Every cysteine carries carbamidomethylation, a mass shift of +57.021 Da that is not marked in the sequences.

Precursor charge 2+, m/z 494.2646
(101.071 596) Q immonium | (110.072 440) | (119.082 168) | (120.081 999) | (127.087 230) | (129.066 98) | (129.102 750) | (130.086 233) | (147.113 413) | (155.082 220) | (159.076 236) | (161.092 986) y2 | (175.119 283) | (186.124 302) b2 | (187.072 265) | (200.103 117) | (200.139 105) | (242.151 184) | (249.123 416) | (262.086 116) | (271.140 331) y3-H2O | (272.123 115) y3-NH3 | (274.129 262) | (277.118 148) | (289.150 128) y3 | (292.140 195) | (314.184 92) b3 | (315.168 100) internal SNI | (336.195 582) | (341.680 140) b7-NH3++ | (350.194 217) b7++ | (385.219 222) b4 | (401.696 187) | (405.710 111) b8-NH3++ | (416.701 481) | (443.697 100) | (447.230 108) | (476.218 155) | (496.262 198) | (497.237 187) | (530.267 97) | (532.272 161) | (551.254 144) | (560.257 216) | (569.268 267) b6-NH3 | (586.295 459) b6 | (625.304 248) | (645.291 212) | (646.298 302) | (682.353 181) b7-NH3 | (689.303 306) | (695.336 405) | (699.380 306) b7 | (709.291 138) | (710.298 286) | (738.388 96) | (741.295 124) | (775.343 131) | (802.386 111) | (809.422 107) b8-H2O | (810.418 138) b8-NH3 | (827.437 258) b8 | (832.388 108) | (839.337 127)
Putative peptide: GKQASNIQAA
Match confidence: firm, 99%
Molecular formula: C40H70N14O15
Monoisotopic mass: 986.5145 Da
Precursor error: +0.1 ppm
Intensity explained: 31%
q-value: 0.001
Protein match: Cold shock-like protein CspA (C7S16_2663, A0AAW9D1I2)
Protein positions: 58-67
Taxon: Burkholderia thailandensis

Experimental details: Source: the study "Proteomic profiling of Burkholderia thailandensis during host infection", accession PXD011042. The study's record names Homo sapiens and Burkholderia thailandensis. The study applies BONCAT labelling (azidonorleucine incorporated through an engineered methionyl-tRNA synthetase, then biotin click chemistry and streptavidin enrichment) to Burkholderia thailandensis. It profiles the bacterial proteome during infection of A549 human lung epithelial cells and compares it with bacterial monoculture in LB. Input lysates and enriched eluates were analysed, with three biological replicates per condition for the quantitative comparison. The protease used was trypsin. Data were collected on Q Exactive.